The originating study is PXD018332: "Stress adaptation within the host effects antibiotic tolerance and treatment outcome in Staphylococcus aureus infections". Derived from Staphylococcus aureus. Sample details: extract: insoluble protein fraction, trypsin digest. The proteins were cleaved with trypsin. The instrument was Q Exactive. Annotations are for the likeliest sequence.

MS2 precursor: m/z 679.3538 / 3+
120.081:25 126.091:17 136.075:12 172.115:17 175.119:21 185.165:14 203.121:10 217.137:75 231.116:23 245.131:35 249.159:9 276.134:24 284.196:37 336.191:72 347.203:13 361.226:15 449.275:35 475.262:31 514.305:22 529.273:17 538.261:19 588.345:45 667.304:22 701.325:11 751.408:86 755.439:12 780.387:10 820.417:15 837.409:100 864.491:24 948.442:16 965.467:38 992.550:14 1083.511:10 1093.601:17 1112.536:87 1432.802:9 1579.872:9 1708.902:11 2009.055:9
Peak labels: 751.408 is y6; 588.345 is y5; 475.262 is y4; 864.491 is y7; 175.119 is y1; 1093.601 is y10; 992.550 is y9; 185.165 is a2; 347.203 is y3; 136.075 is immonium Y; 701.325 is b6; 1083.511 is b10-H2O
Putative peptide: LVDMNQIETGAIYIQATR [near certain, 99%]
Modifications: none; Intensity explained: 27%; Protein match: D-alanine aminotransferase (dat, P63511); Position in protein: 77-94; Taxon: Staphylococcus aureus; Measured neutral mass: 2035.040 Da; Order not fixed by the main ion series: L1-Q6, I7-E8, G10-A11, A16-T17
Likely interfering peptide: MIFQGLEFTDR [z=2] - 245.131 is b2; 538.261 is y4; 667.304 is y5; 780.387 is y6; 837.409 is y7; 965.467 is y8; 1112.536 is y9